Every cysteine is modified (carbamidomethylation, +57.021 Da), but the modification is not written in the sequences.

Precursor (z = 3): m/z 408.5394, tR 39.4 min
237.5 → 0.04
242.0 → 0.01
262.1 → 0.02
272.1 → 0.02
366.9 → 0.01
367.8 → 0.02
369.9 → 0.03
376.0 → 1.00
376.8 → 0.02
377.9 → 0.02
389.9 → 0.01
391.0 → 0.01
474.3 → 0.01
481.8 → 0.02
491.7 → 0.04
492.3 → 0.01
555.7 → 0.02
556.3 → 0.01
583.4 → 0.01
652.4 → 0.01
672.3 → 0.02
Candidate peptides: {"LKIDLS[Phospho]PDSR": "very high, 99%"}
Elemental formula: C49H87N14O20P; Mass error: +0.4 ppm; Intensity explained: 83%; Backbone bonds with an ion: 3 of 9; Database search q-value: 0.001; Protein's organism: Mus musculus; Observed mass: 1222.596 Da; Order not shown by the fragments: L1-K2, I3-S6, P7-D8, S9-R10
Peak labels: p-H3PO4³⁺ (376.0), y8²⁺ (491.7), y4²⁺ (237.5), b8²⁺ (481.8), y2 (262.1), b6-H3PO4 (652.4)

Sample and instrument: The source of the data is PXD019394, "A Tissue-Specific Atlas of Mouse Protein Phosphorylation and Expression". The material is from Mus musculus. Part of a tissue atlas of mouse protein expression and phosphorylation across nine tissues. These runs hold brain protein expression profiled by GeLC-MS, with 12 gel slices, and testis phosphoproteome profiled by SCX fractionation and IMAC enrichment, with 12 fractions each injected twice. Recorded for this sample: run type: fraction series; material: testis; extract: phosphopeptides, SCX-IMAC enrichment; fraction: 10. The sample was digested using trypsin. These are CID spectra acquired on LTQ Orbitrap. The fragment scans are low resolution (about ±0.5 m/z).